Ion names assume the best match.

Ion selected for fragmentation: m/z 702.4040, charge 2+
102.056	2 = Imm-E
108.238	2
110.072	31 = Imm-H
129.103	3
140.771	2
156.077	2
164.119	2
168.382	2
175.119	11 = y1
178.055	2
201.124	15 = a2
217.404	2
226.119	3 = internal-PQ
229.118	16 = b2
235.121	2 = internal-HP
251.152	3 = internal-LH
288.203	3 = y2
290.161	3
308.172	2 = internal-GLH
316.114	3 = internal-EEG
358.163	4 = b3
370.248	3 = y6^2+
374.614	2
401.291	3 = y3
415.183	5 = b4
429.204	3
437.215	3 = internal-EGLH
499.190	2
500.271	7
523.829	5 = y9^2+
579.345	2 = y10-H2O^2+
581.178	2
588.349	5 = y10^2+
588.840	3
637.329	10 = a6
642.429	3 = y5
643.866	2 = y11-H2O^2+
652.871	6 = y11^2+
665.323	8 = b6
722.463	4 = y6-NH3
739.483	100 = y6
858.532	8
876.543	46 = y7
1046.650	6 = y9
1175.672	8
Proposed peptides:
1) VEEGLHPQIIIR, 99%
Modified residues: none; Formula: C63H106N18O18; Theoretical neutral mass: 1402.7932 Da; Share of listed intensity explained: 85%; Bond coverage: 10 of 11; Species: Mus musculus; Precursor neutral mass: 1402.793 Da; Cleavage: one end was not made by the enzyme; Order not fixed by the main ion series: Q8-I9

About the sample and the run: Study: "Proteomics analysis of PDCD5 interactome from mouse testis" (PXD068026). The sample originates from Mus musculus. Conditions of this sample: material: testis; genotype: wild type; extract: PDCD5 immunoprecipitate. The proteins had been digested by trypsin. The peptides were measured on Q Exactive Plus. The peak lists were processed by MaxQuant, which moves fragments of known charge to their 1+ m/z.